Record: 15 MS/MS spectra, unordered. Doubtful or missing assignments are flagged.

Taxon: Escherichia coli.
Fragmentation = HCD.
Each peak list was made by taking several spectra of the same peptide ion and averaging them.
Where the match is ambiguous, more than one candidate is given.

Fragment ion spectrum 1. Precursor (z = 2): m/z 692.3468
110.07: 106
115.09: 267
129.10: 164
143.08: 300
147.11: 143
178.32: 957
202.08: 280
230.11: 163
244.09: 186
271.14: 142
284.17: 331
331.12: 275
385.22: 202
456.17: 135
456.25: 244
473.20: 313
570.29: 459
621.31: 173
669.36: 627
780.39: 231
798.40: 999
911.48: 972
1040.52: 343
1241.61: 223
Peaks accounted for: [(110.07, "immonium H"), (115.09, "a2"), (129.10, "y1-18"), (143.08, "b2"), (147.11, "y1"), (202.08, "SN internal"), (230.11, "b3"), (244.09, "NE internal"), (284.17, "y2"), (331.12, "SNE internal"), (385.22, "y3"), (456.17, "b5-17"), (456.25, "y4"), (473.20, "b5"), (570.29, "y5"), (621.31, "y11^2"), (669.36, "y6"), (780.39, "y7-18"), (798.40, "y7"), (911.48, "y8"), (1040.52, "y9"), (1241.61, "y11")]
Putative peptide: AASNELEVNATHK
Chance of being right: 0.99
Calculated mass: 1382.6790 Da

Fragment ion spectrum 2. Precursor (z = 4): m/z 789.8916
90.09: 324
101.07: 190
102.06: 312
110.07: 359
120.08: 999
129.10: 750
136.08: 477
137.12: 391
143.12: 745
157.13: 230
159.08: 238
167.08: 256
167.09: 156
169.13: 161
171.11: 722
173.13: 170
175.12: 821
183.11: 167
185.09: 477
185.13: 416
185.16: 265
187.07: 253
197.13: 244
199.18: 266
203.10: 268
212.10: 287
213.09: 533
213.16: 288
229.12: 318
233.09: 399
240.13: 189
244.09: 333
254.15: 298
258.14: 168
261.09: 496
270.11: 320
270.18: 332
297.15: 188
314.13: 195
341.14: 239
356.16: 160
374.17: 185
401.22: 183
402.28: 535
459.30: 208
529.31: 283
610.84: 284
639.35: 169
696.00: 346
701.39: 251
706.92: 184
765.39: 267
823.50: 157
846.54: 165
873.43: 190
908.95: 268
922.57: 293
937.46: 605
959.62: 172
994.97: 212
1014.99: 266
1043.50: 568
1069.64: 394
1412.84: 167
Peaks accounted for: [(102.06, "immonium E"), (110.07, "immonium H"), (136.08, "immonium Y"), (159.08, "a2"), (175.12, "y1"), (187.07, "b2"), (240.13, "GVT-18 internal"), (244.09, "b3"), (258.14, "GVT internal"), (270.11, "PDG internal"), (341.14, "PDGA internal"), (402.28, "y3"), (529.31, "y9^2"), (610.84, "y10^2"), (701.39, "y6"), (908.95, "y16^2"), (1014.99, "y18^2")]
Putative peptide: ADGVTETEVLLPDGASEHDYSLRPSDVKR
Chance of being right: 0.90
Calculated mass: 3155.5371 Da

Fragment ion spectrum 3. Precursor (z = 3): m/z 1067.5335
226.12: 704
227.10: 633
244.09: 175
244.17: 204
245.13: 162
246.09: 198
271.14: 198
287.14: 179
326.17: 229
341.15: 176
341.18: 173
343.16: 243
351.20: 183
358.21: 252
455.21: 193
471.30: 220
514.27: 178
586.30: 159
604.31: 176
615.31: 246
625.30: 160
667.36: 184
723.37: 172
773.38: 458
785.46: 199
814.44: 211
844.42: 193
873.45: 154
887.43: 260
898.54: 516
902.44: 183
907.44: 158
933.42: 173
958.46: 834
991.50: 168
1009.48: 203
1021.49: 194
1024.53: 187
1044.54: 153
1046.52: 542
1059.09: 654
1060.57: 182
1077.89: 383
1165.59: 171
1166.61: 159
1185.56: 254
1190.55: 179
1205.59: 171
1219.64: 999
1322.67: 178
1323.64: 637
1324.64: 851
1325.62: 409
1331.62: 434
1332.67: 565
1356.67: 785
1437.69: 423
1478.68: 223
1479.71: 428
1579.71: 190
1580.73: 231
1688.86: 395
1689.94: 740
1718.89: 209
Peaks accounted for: [(287.14, "SQA internal"), (351.20, "y3"), (514.27, "y4"), (586.30, "b6-18"), (604.31, "b6"), (615.31, "y5"), (773.38, "y7"), (844.42, "b9-17"), (887.43, "y8"), (958.46, "y9"), (1046.52, "b11"), (1185.56, "y11"), (1356.67, "y13")]
Putative peptide: AFSQAVSGLNAAATN(deam)LDVIGNNIANSATYGFK
Chance of being right: 0.80
Also possible: AFSQAVSGLN(deam)AAATNLDVIGNNIANSATYGFK 0.05
The peaks do not settle the modification site.

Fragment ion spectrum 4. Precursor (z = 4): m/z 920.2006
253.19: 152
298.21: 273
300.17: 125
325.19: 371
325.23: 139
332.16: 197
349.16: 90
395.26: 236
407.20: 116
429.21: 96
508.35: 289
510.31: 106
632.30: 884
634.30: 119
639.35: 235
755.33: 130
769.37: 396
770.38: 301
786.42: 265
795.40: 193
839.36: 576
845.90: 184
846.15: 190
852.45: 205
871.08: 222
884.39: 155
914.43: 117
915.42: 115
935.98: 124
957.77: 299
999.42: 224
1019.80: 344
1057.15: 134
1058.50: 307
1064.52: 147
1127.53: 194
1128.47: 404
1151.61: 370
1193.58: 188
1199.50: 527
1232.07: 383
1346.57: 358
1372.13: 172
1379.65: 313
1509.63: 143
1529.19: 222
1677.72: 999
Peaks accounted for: [(298.21, "b3"), (300.17, "LW internal"), (332.16, "PAY internal"), (349.16, "PNH internal"), (395.26, "b4"), (407.20, "y3"), (429.21, "LWE internal"), (508.35, "b5"), (510.31, "PLLW internal"), (632.30, "y5"), (639.35, "PLLWE internal"), (755.33, "y12^2"), (769.37, "y6"), (770.38, "PLLWEM internal"), (839.36, "y14^2"), (845.90, "y28^4"), (846.15, "y28^4 13C"), (871.08, "y22^3"), (884.39, "y7"), (935.98, "b16-17^2"), (957.77, "y24^3"), (999.42, "y8"), (1019.80, "y25^3"), (1058.50, "y18^2"), (1127.53, "y28^3"), (1128.47, "y9"), (1199.50, "y10"), (1346.57, "y11"), (1509.63, "y12"), (1529.19, "y25^2"), (1677.72, "y14")]
Putative peptide: ALLPLLWEMFPNHPN(deam)LLPAYFAEDDHPQMEK
Chance of being right: 0.90
Also possible: ALLPLLWEMFPN(deam)HPNLLPAYFAEDDHPQMEK 0.10
The peaks do not settle the modification site.
Calculated mass: 3676.7734 Da

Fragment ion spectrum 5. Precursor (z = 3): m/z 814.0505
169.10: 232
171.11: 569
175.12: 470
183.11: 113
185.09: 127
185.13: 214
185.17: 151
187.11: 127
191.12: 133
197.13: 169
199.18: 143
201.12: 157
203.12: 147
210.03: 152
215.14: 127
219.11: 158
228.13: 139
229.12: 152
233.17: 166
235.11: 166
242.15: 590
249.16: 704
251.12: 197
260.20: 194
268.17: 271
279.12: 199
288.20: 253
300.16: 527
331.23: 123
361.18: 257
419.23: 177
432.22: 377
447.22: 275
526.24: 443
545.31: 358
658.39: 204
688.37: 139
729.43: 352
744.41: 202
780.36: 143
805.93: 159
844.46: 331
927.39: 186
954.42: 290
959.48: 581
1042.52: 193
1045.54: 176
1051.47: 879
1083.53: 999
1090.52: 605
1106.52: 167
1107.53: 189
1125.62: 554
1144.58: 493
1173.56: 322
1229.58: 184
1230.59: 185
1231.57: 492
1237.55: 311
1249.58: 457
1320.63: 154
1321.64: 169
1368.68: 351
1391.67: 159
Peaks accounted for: [(185.13, "b2"), (201.12, "y2-17"), (242.15, "IGA internal"), (300.16, "b3"), (419.23, "a4"), (447.22, "b4"), (526.24, "y10^2"), (688.37, "b7"), (780.36, "y7"), (954.42, "y9"), (1051.47, "y10"), (1173.56, "b12-18"), (1231.57, "y12-18"), (1249.58, "y12")]
Putative peptide: ALDFIGAMDVSAPTPSSMNESTAK
Chance of being right: 0.90
Calculated mass: 2439.1298 Da

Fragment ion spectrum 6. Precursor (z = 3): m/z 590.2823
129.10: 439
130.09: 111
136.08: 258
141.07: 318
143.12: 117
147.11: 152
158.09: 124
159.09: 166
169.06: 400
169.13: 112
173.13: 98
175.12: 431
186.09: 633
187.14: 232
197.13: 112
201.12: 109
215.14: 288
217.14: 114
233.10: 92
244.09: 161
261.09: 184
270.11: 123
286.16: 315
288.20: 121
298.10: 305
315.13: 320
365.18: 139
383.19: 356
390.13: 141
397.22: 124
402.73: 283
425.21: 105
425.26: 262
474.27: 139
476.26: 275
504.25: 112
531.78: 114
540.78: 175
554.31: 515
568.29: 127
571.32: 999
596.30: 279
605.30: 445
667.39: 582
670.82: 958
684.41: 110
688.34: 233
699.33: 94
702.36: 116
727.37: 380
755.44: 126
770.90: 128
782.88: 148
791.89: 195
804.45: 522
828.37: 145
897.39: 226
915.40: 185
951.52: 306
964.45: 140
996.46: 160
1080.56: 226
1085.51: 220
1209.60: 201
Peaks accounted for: [(158.09, "y1-17"), (169.06, "b2-18"), (175.12, "y1"), (233.10, "ME-28 internal"), (261.09, "ME internal"), (288.20, "y2"), (298.10, "b3-18"), (390.13, "MEE internal"), (402.73, "y6^2"), (425.26, "y3"), (476.26, "y7^2"), (531.78, "y8-18^2"), (540.78, "y8^2"), (554.31, "y4"), (596.30, "y9-18^2"), (605.30, "y9^2"), (667.39, "y5"), (670.82, "y10^2"), (727.37, "y11^2"), (782.88, "y12-18^2"), (791.89, "y12^2"), (804.45, "y6"), (951.52, "y7"), (1080.56, "y8"), (1209.60, "y9")]
Putative peptide: AN(deam)ELMEEFHIEHLR
Chance of being right: 0.99
Calculated mass: 1767.8250 Da

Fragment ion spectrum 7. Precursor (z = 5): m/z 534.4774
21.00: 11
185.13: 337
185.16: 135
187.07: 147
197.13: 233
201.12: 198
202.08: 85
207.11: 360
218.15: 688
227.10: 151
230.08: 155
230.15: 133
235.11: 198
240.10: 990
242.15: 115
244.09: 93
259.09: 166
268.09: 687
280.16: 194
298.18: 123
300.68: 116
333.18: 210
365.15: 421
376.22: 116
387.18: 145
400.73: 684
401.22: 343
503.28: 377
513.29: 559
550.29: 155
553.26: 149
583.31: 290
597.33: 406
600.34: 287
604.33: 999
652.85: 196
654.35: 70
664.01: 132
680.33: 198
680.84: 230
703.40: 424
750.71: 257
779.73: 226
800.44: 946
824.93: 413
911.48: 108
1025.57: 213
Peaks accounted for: [(185.13, "b2"), (202.08, "SGG internal"), (244.09, "GGE internal"), (300.68, "y5^2"), (513.29, "y9^2"), (550.29, "y15^3"), (553.26, "PTEQP internal"), (583.31, "y5-17"), (597.33, "y11^2"), (600.34, "y5"), (652.85, "y12-17^2"), (750.71, "y21^3"), (779.73, "y22^3"), (800.44, "y7"), (824.93, "y15^2"), (911.48, "y8-17"), (1025.57, "y9")]
Putative peptide: ALFSGGEETKPTEQPAPKAEAKPER
Chance of being right: 0.90
Calculated mass: 2667.3504 Da

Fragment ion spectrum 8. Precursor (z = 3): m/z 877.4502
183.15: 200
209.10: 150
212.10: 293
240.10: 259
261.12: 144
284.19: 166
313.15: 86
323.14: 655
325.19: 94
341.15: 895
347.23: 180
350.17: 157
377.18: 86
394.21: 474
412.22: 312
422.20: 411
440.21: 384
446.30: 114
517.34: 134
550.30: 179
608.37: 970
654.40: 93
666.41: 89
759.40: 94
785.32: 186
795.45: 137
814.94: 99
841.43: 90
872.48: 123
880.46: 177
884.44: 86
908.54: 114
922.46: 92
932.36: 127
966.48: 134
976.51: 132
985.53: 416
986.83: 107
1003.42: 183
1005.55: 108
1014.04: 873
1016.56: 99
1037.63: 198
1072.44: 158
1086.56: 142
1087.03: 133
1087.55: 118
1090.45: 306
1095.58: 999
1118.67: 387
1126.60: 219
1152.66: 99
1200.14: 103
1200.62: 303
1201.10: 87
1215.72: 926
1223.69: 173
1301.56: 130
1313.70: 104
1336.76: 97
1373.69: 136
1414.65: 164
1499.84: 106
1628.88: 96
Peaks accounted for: [(209.10, "b2"), (325.19, "y6-17^2"), (377.18, "AFAS internal"), (608.37, "y11^2"), (666.41, "y6"), (785.32, "b8"), (795.45, "y7"), (908.54, "y8"), (1003.42, "b10"), (1016.56, "y19^2"), (1072.44, "b11-18"), (1090.45, "b11"), (1118.67, "y10"), (1215.72, "y11")]
Putative peptide: AHADGFDAFASPN(deam)LPPLLEAGIHIR
Chance of being right: 0.90
Calculated mass: 2629.3289 Da

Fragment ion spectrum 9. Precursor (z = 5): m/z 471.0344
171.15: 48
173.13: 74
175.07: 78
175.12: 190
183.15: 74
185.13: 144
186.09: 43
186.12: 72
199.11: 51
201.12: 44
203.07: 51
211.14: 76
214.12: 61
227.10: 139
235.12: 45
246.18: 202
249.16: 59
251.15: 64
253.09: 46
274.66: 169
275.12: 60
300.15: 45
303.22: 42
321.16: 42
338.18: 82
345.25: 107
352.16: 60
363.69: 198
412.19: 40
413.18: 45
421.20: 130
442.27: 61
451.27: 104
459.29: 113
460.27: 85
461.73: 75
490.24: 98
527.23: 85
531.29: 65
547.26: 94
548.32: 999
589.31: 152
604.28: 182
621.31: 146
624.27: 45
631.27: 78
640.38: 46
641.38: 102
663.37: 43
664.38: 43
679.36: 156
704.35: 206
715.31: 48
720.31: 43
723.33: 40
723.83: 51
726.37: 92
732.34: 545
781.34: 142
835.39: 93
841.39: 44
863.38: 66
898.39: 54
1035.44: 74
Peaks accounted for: [(173.13, "y3^2"), (185.13, "b2"), (246.18, "y2"), (300.15, "b3"), (345.25, "y3"), (442.27, "y4-17"), (459.29, "y4"), (723.33, "b13^2"), (723.83, "b13^2 13C")]
Putative peptide: AIDSINGHHHHPEWNFNVVK
Chance of being right: 0.90
Calculated mass: 2350.1355 Da

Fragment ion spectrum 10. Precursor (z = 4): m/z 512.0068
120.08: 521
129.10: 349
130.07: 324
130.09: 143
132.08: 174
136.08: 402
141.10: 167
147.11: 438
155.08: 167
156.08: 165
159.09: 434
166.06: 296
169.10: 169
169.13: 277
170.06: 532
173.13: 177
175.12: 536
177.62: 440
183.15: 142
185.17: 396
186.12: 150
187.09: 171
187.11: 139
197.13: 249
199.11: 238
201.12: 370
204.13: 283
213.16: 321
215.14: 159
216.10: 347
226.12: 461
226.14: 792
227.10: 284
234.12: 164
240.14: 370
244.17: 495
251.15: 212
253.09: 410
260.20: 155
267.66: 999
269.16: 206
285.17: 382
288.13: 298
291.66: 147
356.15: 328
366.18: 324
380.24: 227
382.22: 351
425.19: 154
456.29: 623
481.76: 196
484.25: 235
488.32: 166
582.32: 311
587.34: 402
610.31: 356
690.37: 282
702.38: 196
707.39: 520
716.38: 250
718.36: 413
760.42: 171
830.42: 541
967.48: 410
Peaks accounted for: [(175.12, "y1"), (240.14, "b5^2"), (285.17, "b3"), (356.15, "PEE internal"), (382.22, "b4"), (456.29, "y4"), (484.25, "y8^2"), (582.32, "a6"), (587.34, "y5"), (610.31, "b6"), (716.38, "y6"), (718.36, "y12^2"), (830.42, "y7"), (967.48, "y8")]
Putative peptide: AGRPPMPEELHNEMPALR
Chance of being right: 0.99
Calculated mass: 2043.9982 Da

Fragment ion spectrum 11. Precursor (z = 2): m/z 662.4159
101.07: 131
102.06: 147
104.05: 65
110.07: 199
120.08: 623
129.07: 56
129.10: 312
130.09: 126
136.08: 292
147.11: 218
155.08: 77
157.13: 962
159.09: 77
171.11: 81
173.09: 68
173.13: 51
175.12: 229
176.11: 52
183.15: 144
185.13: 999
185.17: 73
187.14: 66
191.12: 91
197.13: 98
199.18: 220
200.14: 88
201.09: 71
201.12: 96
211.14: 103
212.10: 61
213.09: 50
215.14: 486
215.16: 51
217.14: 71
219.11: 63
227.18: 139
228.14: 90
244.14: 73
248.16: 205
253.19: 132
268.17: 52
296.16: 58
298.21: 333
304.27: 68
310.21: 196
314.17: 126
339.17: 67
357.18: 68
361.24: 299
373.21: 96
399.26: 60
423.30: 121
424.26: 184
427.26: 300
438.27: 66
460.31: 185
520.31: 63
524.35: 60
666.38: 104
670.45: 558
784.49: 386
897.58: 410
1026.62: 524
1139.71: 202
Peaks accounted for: [(102.06, "immonium E"), (129.10, "y1-18"), (130.09, "y1-17"), (147.11, "y1"), (157.13, "a2"), (183.15, "PL-28 internal"), (185.13, "b2"), (187.14, "IT-28 internal"), (197.13, "IT-18 internal"), (199.18, "LI-28 internal"), (200.14, "IN-28 internal"), (211.14, "PL internal"), (212.10, "NP internal"), (215.14, "IT internal"), (227.18, "LI internal"), (228.14, "IN internal"), (248.16, "y2"), (298.21, "b3"), (310.21, "PLV internal"), (339.17, "EIN-18 internal"), (357.18, "EIN internal"), (361.24, "y3"), (399.26, "a4"), (423.30, "PLVI internal"), (424.26, "NPLV internal"), (427.26, "b4"), (438.27, "INPL internal"), (460.31, "y4"), (524.35, "PLVIT internal"), (670.45, "y6"), (784.49, "y7"), (897.58, "y8"), (1026.62, "y9"), (1139.71, "y10")]
Putative peptide: ALIEINPLVITK
Chance of being right: 0.99
Calculated mass: 1322.8173 Da

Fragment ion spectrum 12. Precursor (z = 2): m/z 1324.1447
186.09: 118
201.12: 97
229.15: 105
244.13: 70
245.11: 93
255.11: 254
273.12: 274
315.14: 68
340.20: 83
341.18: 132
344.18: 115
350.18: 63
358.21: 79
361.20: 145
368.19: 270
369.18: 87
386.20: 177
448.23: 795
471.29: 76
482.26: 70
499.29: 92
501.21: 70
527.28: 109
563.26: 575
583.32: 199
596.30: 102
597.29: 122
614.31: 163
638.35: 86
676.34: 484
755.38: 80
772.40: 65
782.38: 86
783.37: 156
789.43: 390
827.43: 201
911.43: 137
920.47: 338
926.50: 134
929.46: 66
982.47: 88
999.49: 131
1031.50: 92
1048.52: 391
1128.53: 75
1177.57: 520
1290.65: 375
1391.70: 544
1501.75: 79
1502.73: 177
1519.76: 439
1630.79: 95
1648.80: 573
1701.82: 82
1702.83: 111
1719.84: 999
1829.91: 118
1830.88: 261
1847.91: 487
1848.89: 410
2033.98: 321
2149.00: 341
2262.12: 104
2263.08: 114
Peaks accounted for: [(186.09, "b2"), (201.12, "SL internal"), (255.11, "b3-18"), (273.12, "b3"), (315.14, "WQ internal"), (344.18, "TLE internal"), (358.21, "a4"), (361.20, "y2"), (368.19, "b4-18"), (369.18, "b4-17"), (386.20, "b4"), (448.23, "y3"), (471.29, "a5"), (482.26, "b5-17"), (499.29, "b5"), (501.21, "DWQA internal"), (563.26, "y4"), (596.30, "b6-18"), (597.29, "b6-17"), (614.31, "b6"), (676.34, "y5"), (772.40, "y6-17"), (782.38, "b7-18"), (783.37, "b7-17"), (789.43, "y6"), (911.43, "b8-17"), (920.47, "y7"), (982.47, "b9-17"), (999.49, "b9"), (1031.50, "y8-17"), (1048.52, "y8"), (1128.53, "b10"), (1177.57, "y9"), (1290.65, "y10"), (1391.70, "y11"), (1501.75, "y12-18"), (1502.73, "y12-17"), (1519.76, "y12"), (1630.79, "y13-18"), (1648.80, "y13"), (1701.82, "y14-18"), (1702.83, "y14-17"), (1719.84, "y14"), (1830.88, "y15-17"), (1847.91, "y15"), (1848.89, "y15 13C"), (2033.98, "y16"), (2149.00, "y17")]
Putative peptide: ANSLLDWQAEQTLEQMLLDSWR
Chance of being right: 0.99
Calculated mass: 2646.2748 Da

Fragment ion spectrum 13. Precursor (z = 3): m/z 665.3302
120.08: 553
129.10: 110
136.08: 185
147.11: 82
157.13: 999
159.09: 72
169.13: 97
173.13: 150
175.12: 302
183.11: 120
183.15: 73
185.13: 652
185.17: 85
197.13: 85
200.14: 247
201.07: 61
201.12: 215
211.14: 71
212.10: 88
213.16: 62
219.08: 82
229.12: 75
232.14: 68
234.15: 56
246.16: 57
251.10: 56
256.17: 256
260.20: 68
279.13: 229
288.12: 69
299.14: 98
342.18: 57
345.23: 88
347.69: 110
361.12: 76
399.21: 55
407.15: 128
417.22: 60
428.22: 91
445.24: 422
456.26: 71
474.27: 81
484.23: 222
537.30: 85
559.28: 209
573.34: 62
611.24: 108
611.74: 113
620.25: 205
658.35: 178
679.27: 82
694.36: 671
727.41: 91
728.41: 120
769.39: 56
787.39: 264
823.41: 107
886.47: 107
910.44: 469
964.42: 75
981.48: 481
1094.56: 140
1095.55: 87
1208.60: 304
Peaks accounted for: [(157.13, "a2"), (175.12, "y1"), (183.15, "PI-28 internal"), (185.13, "b2"), (211.14, "PI internal"), (256.17, "b3"), (288.12, "ASE internal"), (342.18, "NIN internal"), (347.69, "y6^2"), (361.12, "N(deam)MN internal"), (428.22, "b5"), (484.23, "y4"), (694.36, "y6"), (823.41, "y7"), (910.44, "y8"), (981.48, "y9"), (1094.56, "y10"), (1095.55, "y10 13C"), (1208.60, "y11")]
Putative peptide: ALAGN(deam)MNINLASEPIGHDR
Chance of being right: 0.85
Also possible: ALAGNMN(deam)INLASEPIGHDR 0.10
The peaks do not settle the modification site.
Calculated mass: 1992.9687 Da

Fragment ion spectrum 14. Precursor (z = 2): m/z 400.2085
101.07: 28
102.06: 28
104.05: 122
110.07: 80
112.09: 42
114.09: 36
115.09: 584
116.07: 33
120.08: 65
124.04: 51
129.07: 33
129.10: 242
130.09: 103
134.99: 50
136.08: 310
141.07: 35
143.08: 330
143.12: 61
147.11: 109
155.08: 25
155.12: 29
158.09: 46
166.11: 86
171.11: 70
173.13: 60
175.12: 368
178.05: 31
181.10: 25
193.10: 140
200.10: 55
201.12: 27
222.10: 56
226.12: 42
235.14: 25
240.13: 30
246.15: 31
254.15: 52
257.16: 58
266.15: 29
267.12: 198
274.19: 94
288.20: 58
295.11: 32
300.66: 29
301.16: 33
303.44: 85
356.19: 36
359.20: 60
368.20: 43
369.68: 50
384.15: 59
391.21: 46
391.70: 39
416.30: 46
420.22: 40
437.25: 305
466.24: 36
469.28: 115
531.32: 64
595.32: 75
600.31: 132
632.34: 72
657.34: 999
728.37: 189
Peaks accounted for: [(101.07, "AG-28 internal"), (112.09, "immonium R-17"), (115.09, "a2"), (129.07, "AG internal"), (136.08, "immonium Y"), (143.08, "b2"), (158.09, "y1-17"), (175.12, "y1"), (200.10, "b3"), (257.16, "y2-17"), (274.19, "y2"), (300.66, "y4^2"), (384.15, "GYY internal"), (420.22, "y3-17"), (437.25, "y3"), (600.31, "y4"), (657.34, "y5"), (728.37, "y6")]
Putative peptide: AAGYYVR
Chance of being right: 0.99
Calculated mass: 798.4024 Da

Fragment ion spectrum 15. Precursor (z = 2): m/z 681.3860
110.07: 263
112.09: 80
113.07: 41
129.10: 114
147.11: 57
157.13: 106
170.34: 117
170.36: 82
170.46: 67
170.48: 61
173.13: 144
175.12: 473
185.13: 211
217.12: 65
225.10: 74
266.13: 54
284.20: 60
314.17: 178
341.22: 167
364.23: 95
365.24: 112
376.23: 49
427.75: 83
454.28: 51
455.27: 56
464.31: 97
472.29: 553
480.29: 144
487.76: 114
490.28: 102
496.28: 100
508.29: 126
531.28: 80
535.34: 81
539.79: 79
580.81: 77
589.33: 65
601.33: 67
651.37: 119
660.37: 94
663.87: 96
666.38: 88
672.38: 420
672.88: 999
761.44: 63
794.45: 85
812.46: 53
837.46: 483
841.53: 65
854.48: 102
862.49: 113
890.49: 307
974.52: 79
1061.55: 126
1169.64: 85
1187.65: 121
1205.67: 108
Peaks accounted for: [(110.07, "immonium H"), (112.09, "immonium R-17"), (157.13, "a2"), (175.12, "y1"), (185.13, "b2"), (225.10, "SH internal"), (284.20, "b3"), (427.75, "y7^2"), (454.28, "y4-18"), (472.29, "y4"), (480.29, "a5"), (487.76, "y8-17^2"), (490.28, "b5-18"), (496.28, "y8^2"), (508.29, "b5"), (531.28, "y9-17^2"), (539.79, "y9^2"), (580.81, "y10-17^2"), (589.33, "y10^2"), (601.33, "y5"), (672.38, "precursor-18^2"), (672.88, "precursor-17^2"), (761.44, "b7"), (837.46, "y7-17"), (854.48, "y7"), (862.49, "a8"), (890.49, "b8"), (974.52, "y8-17"), (1061.55, "y9-17"), (1169.64, "b11-18"), (1187.65, "b11")]
Putative peptide: ALVSHPREPLSR
Chance of being right: 0.99
Calculated mass: 1360.7575 Da